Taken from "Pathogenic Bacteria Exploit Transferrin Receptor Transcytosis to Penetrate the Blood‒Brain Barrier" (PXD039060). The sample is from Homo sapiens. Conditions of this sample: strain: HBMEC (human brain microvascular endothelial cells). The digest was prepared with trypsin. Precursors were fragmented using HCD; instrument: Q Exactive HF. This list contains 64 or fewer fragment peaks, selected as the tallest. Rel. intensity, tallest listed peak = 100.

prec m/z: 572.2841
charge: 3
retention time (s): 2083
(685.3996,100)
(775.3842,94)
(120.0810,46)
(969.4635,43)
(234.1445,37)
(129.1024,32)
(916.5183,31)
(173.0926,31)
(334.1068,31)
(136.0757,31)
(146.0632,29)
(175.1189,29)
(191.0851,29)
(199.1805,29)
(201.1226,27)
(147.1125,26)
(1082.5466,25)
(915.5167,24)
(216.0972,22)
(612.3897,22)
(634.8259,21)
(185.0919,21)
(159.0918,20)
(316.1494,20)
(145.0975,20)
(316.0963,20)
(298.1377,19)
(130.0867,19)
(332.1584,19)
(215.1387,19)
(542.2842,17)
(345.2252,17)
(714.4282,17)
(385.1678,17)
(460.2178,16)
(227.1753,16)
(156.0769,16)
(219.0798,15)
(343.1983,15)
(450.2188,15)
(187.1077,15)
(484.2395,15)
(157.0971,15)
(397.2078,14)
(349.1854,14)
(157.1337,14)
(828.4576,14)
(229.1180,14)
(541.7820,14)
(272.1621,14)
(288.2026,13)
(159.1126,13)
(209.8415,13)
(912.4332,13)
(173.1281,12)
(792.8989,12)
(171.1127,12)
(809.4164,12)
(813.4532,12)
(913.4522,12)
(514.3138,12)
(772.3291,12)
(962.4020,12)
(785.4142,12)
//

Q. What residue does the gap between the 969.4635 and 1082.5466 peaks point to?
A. Spacing 113.0831 -> leucine or isoleucine (L/I), residue mass 113.0841.

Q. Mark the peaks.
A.
147.1125,y1
234.1445,y2
450.2188,y4
775.3842,y7
912.4332,y8
969.4635,y9
1082.5466,y10
541.7820,y10(2+)
634.8259,y12(2+)
219.0798,b2
334.1068,b3
129.1024,y1-18
130.0867,y1-17
173.0926,y3-18(2+)
316.0963,b3-18
191.0851,a2
298.1377,int. SDL-18
316.1494,int. SDL
542.2842,y10(2+) isotope

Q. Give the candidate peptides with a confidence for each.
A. MSDLSVIGHPIDSESK (firm)

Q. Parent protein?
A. Versican core protein (VCAN, P13611), residues 1337 to 1352.